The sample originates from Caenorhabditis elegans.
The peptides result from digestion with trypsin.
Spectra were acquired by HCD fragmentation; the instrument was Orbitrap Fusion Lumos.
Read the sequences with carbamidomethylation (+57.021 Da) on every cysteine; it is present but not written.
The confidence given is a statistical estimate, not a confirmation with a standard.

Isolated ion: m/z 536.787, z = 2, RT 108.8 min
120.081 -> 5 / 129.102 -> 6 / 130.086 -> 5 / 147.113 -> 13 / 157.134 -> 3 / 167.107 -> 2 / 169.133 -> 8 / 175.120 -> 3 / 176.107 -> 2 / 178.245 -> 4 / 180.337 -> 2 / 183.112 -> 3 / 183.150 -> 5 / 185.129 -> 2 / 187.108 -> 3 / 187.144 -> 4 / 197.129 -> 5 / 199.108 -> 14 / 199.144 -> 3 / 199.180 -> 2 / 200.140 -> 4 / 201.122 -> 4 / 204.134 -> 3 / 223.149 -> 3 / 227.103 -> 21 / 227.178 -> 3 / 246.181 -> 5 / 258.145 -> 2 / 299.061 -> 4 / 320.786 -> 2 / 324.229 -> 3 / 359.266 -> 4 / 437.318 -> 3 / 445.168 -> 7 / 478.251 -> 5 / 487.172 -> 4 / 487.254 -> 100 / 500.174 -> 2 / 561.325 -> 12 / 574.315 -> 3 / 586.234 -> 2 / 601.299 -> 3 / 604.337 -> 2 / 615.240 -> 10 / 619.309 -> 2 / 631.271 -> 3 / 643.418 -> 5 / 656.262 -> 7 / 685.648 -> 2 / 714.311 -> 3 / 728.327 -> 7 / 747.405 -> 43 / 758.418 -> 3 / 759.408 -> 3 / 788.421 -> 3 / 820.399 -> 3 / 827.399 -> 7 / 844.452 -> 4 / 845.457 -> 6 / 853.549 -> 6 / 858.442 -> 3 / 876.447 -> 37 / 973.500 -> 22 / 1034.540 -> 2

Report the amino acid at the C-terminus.
It is lysine (K).

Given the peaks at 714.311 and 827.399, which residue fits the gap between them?
Between the peaks lies a gap of 113.088, matching leucine or isoleucine (L/I), for which the residue mass is 113.084.

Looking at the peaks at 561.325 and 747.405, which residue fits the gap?
The peaks are 186.080 apart, matching tryptophan (W) with residue mass 186.079.

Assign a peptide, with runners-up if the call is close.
{"VPEWSDLVK": "high, 99%"}

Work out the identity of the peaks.
129.102 y1-H2O
130.086 y1-NH3
147.113 y1
169.133 a2
197.129 b2
199.108 internal PE-CO
227.103 internal PE
246.181 y2
359.266 y3
478.251 y8-H2O++
487.254 y8++
561.325 y5
615.240 internal PEWSD
714.311 b6
728.327 internal PEWSDL
747.405 y6
827.399 b7
858.442 y7-H2O
876.447 y7
973.500 y8